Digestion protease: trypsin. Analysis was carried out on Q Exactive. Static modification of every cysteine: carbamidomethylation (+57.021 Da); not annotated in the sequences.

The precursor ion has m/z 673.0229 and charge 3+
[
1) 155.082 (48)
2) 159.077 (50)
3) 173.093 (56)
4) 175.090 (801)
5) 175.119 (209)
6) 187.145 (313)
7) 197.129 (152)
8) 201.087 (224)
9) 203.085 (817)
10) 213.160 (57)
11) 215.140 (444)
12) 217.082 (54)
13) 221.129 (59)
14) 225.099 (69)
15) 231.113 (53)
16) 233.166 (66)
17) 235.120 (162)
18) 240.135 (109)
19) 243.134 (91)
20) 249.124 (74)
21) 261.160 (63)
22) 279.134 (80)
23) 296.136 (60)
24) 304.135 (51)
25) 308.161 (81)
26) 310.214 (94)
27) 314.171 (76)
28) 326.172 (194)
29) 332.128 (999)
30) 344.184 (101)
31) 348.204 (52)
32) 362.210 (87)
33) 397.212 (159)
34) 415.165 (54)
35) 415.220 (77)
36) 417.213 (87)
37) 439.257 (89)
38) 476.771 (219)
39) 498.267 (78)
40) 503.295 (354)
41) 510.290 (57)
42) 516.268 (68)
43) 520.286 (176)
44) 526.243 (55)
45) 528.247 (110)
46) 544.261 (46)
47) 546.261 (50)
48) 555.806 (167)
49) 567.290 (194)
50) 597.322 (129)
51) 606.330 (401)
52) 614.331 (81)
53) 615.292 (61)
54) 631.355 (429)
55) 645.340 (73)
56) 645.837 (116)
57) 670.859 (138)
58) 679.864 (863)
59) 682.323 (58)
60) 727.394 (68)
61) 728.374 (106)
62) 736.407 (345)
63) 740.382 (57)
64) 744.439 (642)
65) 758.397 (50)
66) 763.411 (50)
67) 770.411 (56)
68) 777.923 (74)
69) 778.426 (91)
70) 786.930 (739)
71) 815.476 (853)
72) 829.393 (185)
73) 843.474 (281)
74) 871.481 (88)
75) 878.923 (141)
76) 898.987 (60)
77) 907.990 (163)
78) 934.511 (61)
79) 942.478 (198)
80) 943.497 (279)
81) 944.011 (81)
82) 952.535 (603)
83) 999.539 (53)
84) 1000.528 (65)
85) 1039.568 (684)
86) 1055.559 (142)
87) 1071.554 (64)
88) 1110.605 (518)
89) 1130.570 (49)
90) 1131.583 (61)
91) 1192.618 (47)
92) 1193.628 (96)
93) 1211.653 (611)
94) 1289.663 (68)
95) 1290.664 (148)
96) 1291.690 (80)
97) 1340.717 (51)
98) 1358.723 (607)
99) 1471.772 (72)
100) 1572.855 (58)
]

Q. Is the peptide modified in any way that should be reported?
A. Modifications to report: none.

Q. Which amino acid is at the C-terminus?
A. Arginine (R)

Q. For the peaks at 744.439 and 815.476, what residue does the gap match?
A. Delta = 71.037; match: alanine (A) (residue mass 71.037).

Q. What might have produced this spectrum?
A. MAEITIFTASHALQGSAIR
Confidence: 99%

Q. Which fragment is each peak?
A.
internal TA-H2O	155.082
internal TA	173.093
a2	175.090
y1	175.119
internal IT-CO	187.145
internal IT-H2O	197.129
internal AE	201.087
b2	203.085
internal IT	215.140
internal FT-CO	221.129
internal SH	225.099
internal FT-H2O	231.113
internal IF-CO	233.166
internal EI	243.134
internal FT	249.124
internal IF	261.160
internal ASH	296.136
a3	304.135
internal AEI	314.171
internal EIT-H2O	326.172
b3	332.128
internal EIT	344.184
internal TIF	362.210
internal AEIT	415.220
y9^2	476.771
y5	503.295
y10^2	520.286
b5-H2O	528.247
b5	546.261
y11^2	555.806
y12-H2O^2	597.322
y12^2	606.330
y6-NH3	614.331
y6	631.355
y13-H2O^2	670.859
y13^2	679.864
y14-H2O^2	727.394
y14^2	736.407
y7	744.439
y15-H2O^2	777.923
y15-H2O^2 13C	778.426
y15^2	786.930
y8	815.476
y16^2	843.474
y17-H2O^2	898.987
y17^2	907.990
y9	952.535
y10	1039.568
y11	1110.605
y12	1211.653
y13-H2O	1340.717
y13	1358.723
y15	1572.855
Looks chimeric with: GTVSESYPHLIFDGFTSR (3+), giving b2 159.077, y5 567.290, y9 1055.559, y10 1192.618, y11 1289.663